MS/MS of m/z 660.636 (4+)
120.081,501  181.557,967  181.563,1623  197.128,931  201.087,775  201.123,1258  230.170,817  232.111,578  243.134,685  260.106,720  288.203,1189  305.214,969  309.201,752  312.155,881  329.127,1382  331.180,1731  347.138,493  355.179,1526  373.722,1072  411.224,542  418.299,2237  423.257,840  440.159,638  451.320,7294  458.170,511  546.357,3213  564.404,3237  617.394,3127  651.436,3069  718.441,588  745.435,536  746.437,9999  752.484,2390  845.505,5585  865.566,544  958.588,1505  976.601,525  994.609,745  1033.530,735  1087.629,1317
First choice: [TMTpro]-LQAEVLEC[Carbamidomethyl]VSLVELTSLK[TMTpro]
Confidence: 99%
Also possible: none found
Chemical formula: C105[13C]14H205N23[15N]4O36S
Matched intensity: 77%
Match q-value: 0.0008
Protein match: Adenine phosphoribosyltransferase (APRT, P07741)
Location: 146-163
Organism: Homo sapiens
Precursor neutral mass: 2638.515 Da
Residues the ladder does not order: C8-V12
Peak labels:
| m/z | ion |
|---|---|
| 201.09 | AE internal |
| 201.12 | SL internal |
| 232.11 | C[Carbamidomethyl]V-CO internal |
| 243.13 | LE internal |
| 260.11 | C[Carbamidomethyl]V internal |
| 305.21 | cleaved tag |
| 329.13 | C[Carbamidomethyl]VS-H2O internal |
| 347.14 | C[Carbamidomethyl]VS internal |
| 418.30 | b1 |
| 451.32 | y1 |
| 546.36 | b2 |
| 564.40 | y2 |
| 617.39 | b3 |
| 651.44 | y3 |
| 718.44 | a4 |
| 746.44 | b4 |
| 752.48 | y4 |
| 845.51 | b5 |
| 865.57 | y5 |
| 958.59 | b6 |
| 976.60 | y6-H2O |
| 994.61 | y6 |
| 1087.63 | b7 |

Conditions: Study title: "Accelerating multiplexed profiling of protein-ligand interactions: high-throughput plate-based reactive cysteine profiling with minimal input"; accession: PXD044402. Taxonomy: Homo sapiens. The proteins were cleaved with trypsin. Precursors were fragmented using HCD; instrument: Orbitrap Eclipse.